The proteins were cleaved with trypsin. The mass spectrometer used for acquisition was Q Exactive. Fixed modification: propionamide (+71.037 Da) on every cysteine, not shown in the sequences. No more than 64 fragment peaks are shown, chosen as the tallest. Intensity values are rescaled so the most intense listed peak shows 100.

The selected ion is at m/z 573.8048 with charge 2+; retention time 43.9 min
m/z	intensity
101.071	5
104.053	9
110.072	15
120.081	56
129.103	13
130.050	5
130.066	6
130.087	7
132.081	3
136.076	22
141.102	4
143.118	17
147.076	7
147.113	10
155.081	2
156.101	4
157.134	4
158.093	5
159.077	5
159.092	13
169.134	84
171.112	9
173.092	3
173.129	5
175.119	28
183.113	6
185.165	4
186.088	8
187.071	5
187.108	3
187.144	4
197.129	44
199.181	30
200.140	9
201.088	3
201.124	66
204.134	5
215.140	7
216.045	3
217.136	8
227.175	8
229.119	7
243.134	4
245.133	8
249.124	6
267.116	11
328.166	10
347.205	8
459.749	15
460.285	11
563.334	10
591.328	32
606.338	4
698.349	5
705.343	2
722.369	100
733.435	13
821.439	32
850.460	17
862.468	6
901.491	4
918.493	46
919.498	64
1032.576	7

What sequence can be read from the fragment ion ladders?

Precursor at m/z 573.8048 and 2+, hence neutral mass 1145.595 Da.

y series | from C-terminus | start H2O + H+ (19.018):
y1 175.119: +156.101 = R
y3 347.205: +172.086 = a gap, perhaps A + T
y4 460.285: +113.080 = L/I
y5 591.328: +131.043 = M
y6 722.369: +131.041 = M
y7 821.439: +99.070 = V
y8 918.493: +97.054 = P
From the end of the y ladder to the whole peptide (MH+): 228.11 = a gap, perhaps D + L/I, or E + V, or M + P

Combined: (228.11 Da)PVMML(172.086 Da)R. These steps give only the mass of each gap. Each L may be isoleucine.

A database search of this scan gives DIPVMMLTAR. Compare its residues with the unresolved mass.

228.11: DI, 228.111 by calculation
172.086: TA, 172.085 by calculation
Calculated mass 1145.594 Da; observed 1145.595 Da.

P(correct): 99%
Annotated peaks: immonium M 104.053, y1-NH3 158.093, y1 175.119, a2 201.124, b2 229.119, y3 347.205, y8^2 459.749, y4 460.285, y5 591.328, y6-NH3 705.343, y6 722.369, y7 821.439, y8 918.493